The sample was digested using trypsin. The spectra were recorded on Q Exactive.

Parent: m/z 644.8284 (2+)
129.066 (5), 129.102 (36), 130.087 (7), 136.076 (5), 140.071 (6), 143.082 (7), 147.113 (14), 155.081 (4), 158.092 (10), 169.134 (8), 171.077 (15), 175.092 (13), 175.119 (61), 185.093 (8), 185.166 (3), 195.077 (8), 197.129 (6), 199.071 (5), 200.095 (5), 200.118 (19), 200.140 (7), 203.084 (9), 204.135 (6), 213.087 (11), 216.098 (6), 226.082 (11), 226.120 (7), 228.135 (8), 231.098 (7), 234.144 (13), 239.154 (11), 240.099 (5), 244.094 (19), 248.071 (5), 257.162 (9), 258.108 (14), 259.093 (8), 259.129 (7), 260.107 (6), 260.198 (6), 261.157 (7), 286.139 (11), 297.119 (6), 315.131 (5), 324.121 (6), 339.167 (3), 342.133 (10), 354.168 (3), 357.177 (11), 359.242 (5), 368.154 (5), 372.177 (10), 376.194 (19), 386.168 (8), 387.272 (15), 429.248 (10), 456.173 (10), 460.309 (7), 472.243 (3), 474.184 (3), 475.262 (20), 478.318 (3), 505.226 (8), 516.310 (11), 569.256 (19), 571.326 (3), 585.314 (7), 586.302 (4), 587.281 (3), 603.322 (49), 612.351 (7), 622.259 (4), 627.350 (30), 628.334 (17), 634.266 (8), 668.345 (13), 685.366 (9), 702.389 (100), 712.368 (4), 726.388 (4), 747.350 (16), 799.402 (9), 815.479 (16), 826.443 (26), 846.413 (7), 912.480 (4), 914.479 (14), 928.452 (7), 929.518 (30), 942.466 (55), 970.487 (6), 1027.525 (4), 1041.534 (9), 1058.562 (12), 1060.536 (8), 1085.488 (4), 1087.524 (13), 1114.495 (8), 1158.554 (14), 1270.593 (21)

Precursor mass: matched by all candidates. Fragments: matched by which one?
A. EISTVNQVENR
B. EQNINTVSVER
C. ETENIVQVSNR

C. Matched ions (b and y): 1 for A, 3 for B and 10 for C.

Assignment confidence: confident, 99%
Explained peaks: 175.119 [y1]; 376.194 [y3]; 475.262 [y4]; 603.322 [y5]; 702.389 [y6]; 815.479 [y7]; 929.518 [y8]; 1058.562 [y9]; 231.098 [b2]; 474.184 [b4]; 158.092 [y1-NH3]; 585.314 [y5-H2O]; 586.302 [y5-NH3]; 685.366 [y6-NH3]; 1041.534 [y9-NH3]; 213.087 [b2-H2O]; 342.133 [b3-H2O]; 456.173 [b4-H2O]; 569.256 [b5-H2O]; 339.167 [int(ENI-H2O)]; 357.177 [int(ENI)]